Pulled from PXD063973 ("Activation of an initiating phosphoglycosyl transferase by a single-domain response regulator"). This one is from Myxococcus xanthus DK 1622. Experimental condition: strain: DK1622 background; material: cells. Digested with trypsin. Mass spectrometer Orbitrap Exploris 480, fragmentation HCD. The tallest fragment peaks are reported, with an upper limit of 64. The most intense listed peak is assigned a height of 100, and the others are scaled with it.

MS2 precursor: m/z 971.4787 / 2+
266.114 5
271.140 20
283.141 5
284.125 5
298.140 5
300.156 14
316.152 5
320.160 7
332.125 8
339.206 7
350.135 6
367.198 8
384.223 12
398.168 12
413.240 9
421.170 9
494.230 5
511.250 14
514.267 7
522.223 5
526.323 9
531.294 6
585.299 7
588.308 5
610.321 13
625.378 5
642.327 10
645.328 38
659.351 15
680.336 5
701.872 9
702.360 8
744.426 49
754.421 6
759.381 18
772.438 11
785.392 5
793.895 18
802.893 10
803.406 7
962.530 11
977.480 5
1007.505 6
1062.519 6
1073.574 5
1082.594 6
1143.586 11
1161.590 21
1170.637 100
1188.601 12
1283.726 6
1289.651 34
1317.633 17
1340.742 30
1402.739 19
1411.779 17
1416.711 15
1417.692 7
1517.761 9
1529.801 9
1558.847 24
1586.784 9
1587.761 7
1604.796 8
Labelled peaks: 266.114 = b3-NH3, 283.141 = b3, 284.125 = int. PAD, 298.140 = int. IDS-H2O, 300.156 = int. ADL, 316.152 = int. IDS, 320.160 = y3-H2O, 332.125 = int. DSF-H2O, 350.135 = int. DSF, 398.168 = b4, 421.170 = int. DSFA, 494.230 = b5-NH3, 511.250 = b5, 522.223 = y5-H2O, 610.321 = b6, 645.328 = b12^2, 701.872 = b13^2, 759.381 = b14^2, 793.895 = b15-H2O^2, 802.893 = b15^2, 1062.519 = b10, 1143.586 = b11-H2O, 1161.590 = b11, 1289.651 = b12, 1402.739 = b13, 1517.761 = b14, 1586.784 = b15-H2O, 1587.761 = b15-NH3, 1604.796 = b15
Proposed peptides:
* NPADLVIDHSVQIDSFAT: firm, 99%
Modified residues: none; Formula: C85H132N22O30; Precursor error: -2.6 ppm; Matched intensity: 41%; Taxon: Myxococcus xanthus; Observed mass: 1940.943 Da; Termini: one end was not made by the enzyme